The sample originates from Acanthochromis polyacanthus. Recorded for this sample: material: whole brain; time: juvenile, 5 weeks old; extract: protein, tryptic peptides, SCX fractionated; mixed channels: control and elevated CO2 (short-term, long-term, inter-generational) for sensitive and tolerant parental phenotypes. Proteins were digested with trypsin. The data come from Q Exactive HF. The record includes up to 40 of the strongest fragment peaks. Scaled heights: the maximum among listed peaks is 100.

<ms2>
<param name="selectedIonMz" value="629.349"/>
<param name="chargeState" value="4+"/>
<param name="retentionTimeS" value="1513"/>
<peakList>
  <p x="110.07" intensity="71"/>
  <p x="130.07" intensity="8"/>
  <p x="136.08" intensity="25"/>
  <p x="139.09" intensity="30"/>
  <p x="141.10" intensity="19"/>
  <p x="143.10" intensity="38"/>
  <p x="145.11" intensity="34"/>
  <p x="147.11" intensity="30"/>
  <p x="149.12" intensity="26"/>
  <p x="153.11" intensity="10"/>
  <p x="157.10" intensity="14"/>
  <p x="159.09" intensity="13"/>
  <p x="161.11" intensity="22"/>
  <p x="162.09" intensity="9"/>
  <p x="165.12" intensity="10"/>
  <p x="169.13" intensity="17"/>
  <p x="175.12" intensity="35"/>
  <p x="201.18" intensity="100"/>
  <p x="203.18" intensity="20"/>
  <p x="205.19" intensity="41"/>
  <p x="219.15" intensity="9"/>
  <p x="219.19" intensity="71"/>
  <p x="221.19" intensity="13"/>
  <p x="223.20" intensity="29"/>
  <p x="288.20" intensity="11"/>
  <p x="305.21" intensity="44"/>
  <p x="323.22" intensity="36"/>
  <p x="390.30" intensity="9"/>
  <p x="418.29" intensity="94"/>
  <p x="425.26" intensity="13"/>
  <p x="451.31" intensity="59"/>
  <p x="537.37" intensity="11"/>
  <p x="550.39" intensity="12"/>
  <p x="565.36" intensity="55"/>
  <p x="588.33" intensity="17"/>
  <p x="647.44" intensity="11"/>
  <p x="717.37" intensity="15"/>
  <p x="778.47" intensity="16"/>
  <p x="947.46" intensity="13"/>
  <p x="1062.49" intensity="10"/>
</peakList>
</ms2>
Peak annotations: 110.07 imm(H) | 136.08 imm(Y) | 175.12 y(1) | 288.20 y(2) | 305.21 whole tag | 390.30 a(1) | 418.29 b(1) | 425.26 y(3) | 537.37 a(2) | 565.36 b(2) | 588.33 y(4) | 717.37 y(5) | 778.47 b(5) | 947.46 y(7) | 1062.49 y(8)
Peptide: [+304.2054]-IFVGGIK[+304.2054]EDTEEYHIR
Estimated confidence: 0.99
Chemical formula: C100[13C]14H180N28[15N]2O33; Calculated mass: 2513.3739 Da; Share of listed intensity explained: 39%; Cleavages seen: 10 of 15; Neutral mass: 2513.367 Da; Residues the ladder does not order: V3-G5, I6-E8, T10-E11